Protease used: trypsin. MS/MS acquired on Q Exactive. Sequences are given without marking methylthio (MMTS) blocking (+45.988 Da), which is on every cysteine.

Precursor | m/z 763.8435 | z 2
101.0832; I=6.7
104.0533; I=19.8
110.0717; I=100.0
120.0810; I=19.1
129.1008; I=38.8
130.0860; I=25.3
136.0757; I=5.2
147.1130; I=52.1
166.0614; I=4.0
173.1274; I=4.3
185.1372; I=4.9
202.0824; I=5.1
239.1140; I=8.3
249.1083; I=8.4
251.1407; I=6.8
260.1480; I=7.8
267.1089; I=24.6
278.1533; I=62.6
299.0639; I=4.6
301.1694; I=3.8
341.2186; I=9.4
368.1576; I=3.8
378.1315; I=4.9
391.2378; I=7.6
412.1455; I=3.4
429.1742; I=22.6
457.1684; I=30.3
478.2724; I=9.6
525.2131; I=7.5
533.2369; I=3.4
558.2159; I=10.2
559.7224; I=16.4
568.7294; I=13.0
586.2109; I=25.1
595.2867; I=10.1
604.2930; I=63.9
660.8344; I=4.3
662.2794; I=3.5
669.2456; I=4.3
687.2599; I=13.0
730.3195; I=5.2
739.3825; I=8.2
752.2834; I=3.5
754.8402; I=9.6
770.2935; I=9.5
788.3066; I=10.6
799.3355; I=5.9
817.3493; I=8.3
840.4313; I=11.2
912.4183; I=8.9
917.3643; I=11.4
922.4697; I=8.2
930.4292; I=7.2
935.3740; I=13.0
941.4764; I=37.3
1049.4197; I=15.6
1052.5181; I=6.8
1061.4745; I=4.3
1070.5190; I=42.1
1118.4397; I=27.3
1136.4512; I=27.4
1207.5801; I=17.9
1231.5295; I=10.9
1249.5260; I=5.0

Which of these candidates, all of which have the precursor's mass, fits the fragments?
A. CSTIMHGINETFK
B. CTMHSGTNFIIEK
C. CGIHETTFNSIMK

Answer: C (CGIHETTFNSIMK). Matched fragment ions of the b and y series: 1 for A, 1 for B and 21 for C.

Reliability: 99%
Peak labels: 110.0717 (immonium H) | 604.2930 (y_10(2+)) | 278.1533 (y_2) | 147.1130 (y_1) | 1070.5190 (y_9) | 129.1008 (y_1-H2O) | 941.4764 (y_8) | 457.1684 (b_4) | 1136.4512 (b_10) | 1118.4397 (b_10-H2O) | 130.0860 (y_1-NH3) | 586.2109 (b_5) | 267.1089 (int HE) | 429.1742 (a_4) | 104.0533 (immonium M) | 120.0810 (immonium F) | 1207.5801 (y_10) | 559.7224 (b_10-H2O(2+)) | 1049.4197 (b_9) | 568.7294 (b_10(2+)) | 935.3740 (b_8) | 687.2599 (b_6) | 917.3643 (b_8-H2O) | 840.4313 (y_7) | 1231.5295 (b_11-H2O) | 788.3066 (b_7) | 558.2159 (a_5) | 595.2867 (y_10-H2O(2+)) | 754.8402 (p-H2O(2+)) | 478.2724 (y_4) | 770.2935 (b_7-H2O) | 239.1140 (int HE-CO) | 739.3825 (y_6) | 391.2378 (y_3) | 525.2131 (b_9(2+)) | 1052.5181 (y_9-H2O) | 202.0824 (int NS) | 1249.5260 (b_11) | 669.2456 (b_6-H2O) | 660.8344 (y_11(2+)) | 368.1576 (int HET)